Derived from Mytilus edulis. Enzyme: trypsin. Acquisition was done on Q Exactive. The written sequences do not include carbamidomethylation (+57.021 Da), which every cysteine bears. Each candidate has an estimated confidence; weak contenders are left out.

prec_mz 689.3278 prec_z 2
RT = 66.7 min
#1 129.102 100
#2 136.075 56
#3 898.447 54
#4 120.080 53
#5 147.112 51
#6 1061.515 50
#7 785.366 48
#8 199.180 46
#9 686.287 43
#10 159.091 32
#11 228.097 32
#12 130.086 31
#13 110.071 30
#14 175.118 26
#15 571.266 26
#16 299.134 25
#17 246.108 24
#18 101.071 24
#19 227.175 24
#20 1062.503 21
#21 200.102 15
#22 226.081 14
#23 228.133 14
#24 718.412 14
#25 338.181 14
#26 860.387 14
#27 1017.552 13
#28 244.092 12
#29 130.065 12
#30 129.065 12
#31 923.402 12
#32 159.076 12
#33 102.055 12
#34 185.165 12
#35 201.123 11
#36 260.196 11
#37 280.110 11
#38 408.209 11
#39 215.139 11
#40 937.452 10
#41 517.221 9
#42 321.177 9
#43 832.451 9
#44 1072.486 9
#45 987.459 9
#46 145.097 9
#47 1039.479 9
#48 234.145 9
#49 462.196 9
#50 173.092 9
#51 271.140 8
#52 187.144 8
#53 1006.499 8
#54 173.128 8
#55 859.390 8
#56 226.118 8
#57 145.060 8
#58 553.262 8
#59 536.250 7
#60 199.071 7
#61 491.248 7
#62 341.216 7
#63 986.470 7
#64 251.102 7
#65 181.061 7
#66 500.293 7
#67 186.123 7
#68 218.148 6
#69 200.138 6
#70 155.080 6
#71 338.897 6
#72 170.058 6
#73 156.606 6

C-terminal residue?
Lysine, i.e. K.

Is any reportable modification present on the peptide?
Modifications to report: none.

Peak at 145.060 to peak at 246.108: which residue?
The residue matching the gap of 101.048 is threonine (T), residue mass 101.048.

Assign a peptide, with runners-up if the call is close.
* SGTAYLVDYSSSK (0.99)

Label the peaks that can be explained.
147.112 is y1 | 234.145 is y2 | 321.177 is y3 | 408.209 is y4 | 571.266 is y5 | 686.287 is y6 | 785.366 is y7 | 898.447 is y8 | 1061.515 is y9 | 145.060 is b2 | 246.108 is b3 | 129.102 is y1-H2O | 130.086 is y1-NH3 | 553.262 is y5-H2O | 228.097 is b3-H2O | 299.134 is b4-H2O | 462.196 is b5-H2O | 1039.479 is b10-H2O | 491.248 is internal YLVD | 136.075 is Y immonium

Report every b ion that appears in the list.
b2 and b3.

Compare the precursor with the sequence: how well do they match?
The m/z should be 689.3303 in theory, so the error is -3.6 ppm.

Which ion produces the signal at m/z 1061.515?
m/z 1061.515 corresponds to y9, i.e. the last 9 residues (YLVDYSSSK), charge 1+.